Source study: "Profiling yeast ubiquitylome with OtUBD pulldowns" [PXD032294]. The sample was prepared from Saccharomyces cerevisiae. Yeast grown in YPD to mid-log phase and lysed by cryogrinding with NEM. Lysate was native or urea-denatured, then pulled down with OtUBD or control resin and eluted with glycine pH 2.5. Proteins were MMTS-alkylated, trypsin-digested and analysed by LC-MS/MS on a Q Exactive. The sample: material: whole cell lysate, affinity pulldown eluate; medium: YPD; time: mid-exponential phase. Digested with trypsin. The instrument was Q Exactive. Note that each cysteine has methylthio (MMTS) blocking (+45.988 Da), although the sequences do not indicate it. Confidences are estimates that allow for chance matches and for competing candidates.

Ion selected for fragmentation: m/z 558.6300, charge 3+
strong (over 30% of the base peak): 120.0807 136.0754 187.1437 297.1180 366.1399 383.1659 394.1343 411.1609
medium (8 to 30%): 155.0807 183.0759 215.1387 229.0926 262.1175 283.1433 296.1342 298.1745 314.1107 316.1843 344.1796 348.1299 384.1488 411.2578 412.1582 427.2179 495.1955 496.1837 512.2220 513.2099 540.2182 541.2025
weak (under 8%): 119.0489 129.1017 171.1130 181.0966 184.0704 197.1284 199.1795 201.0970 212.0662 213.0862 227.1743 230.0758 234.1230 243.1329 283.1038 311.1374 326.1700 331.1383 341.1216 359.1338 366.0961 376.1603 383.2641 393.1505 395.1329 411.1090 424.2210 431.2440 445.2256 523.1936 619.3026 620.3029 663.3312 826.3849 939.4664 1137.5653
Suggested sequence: YFLLPTLYTMFHK
Assignment confidence: 90%
PTMs: none | Chemical formula: C84H120N16O18S | Error: -0.3 ppm | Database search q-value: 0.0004 | Protein: Glucosidase 2 subunit alpha (ROT2, P38138) | Location: 701-713
Assignments: 120.0807 [immonium F], 129.1017 [y1-H2O], 136.0754 [immonium Y], 283.1433 [a2], 311.1374 [b2], 424.2210 [b3], 431.2440 [y3], 663.3312 [y5], 826.3849 [y6], 939.4664 [y7], 1137.5653 [y9]